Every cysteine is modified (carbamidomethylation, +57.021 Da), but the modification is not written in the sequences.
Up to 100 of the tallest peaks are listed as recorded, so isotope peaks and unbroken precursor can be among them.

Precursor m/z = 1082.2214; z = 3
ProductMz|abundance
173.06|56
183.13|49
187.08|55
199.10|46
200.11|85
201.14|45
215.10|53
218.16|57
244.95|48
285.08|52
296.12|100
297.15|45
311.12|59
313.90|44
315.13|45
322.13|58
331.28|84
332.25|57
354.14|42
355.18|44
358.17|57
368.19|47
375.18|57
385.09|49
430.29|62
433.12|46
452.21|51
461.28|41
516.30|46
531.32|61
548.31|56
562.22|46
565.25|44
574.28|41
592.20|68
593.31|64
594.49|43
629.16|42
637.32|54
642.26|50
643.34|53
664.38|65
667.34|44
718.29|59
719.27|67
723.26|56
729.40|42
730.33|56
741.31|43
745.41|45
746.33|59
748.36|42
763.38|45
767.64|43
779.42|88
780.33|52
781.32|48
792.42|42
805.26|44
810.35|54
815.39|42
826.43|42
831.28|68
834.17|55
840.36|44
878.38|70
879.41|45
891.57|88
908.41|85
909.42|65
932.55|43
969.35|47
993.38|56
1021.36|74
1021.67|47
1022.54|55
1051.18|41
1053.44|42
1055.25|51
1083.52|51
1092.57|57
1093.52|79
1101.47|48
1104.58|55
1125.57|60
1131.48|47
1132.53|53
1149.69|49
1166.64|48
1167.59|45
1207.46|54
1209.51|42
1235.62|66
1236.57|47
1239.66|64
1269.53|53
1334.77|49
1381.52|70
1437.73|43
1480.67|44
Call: VTLLGDAAHPM[+15.9949]LPFQAQGAAM[+15.9949]AIEDAYVLAK
Reliability: confident
Other contenders: none found
Monoisotopic mass: 3243.6308 Da
Backbone bonds with an ion: 14 of 30
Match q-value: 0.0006
Protein match: Monooxygenase, FAD-binding (Tery_2172, Q113C0)
Organism: Trichodesmium erythraeum
Matched peaks:
y2	218.16
y3	331.28
y4	430.29
y5	593.31
y6	664.38
y7	779.42
y8	908.41
y9	1021.67
y10	1092.57
y11	1239.66
b8	741.31
b9	878.38
b12	1235.62
b18^2+	932.55
y2-18	200.11
a2	173.06
y7 iso1	780.33
b9 iso1	879.41
b12 iso1	1236.57

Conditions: Sample: Trichodesmium erythraeum IMS101. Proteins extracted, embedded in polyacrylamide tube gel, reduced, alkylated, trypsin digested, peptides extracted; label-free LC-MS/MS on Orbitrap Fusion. Recorded for this sample: strain: IMS101. Digest: trypsin. MS used: Orbitrap Fusion. Fragment m/z values are accurate only to about 0.5.